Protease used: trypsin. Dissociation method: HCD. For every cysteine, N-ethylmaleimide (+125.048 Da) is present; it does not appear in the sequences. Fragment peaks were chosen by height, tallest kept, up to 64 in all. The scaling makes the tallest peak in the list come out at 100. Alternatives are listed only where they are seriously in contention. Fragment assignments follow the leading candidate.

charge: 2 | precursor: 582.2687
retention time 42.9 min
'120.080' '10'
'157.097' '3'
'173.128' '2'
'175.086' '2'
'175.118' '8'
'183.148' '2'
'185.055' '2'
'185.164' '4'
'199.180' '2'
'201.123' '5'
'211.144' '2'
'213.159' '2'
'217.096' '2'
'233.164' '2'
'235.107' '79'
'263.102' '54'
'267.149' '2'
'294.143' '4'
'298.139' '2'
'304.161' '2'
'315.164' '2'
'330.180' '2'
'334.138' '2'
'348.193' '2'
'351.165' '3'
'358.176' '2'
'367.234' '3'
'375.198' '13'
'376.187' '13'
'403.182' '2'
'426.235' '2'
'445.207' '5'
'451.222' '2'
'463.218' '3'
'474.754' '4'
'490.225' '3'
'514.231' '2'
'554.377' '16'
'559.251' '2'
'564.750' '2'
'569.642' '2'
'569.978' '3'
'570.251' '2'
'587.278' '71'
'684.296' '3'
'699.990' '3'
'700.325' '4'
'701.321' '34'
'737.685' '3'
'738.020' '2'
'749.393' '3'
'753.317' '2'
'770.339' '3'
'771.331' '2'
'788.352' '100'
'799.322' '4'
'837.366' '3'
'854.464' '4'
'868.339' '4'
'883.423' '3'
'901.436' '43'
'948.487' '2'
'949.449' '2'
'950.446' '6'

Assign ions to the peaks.
- y1 +R, 175.118
- y2 +E, 304.161
- y3 +A, 375.198
- y4 +D, 490.225
- y5 +P, 587.278
- y5^2+, 294.143
- y6 +N, 701.321
- y6^2+, 351.165
- y7 +S, 788.352
- y8 +L, 901.436
- y8^2+, 451.222
- b2 +DF, 263.102
- b3 +L, 376.187
- b4 +S, 463.218
- y5-NH3, 570.251
- y6-NH3, 684.296
- y7-H2O, 770.339
- y8-H2O, 883.423
- b3-H2O, 358.176
- b4-H2O, 445.207
- b5-H2O, 559.251
- b7-H2O, 771.331
- a2, 235.107
- a3, 348.193
- internal LS-CO, 173.128
- internal LS, 201.123
- internal LSN, 315.164
- imm(F), 120.080

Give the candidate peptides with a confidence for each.
DFLSNPDAER, 99%

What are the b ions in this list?
b2, b3 and b4.

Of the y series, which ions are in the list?
y1, y2, y3, y4, y5, y6, y7 and y8.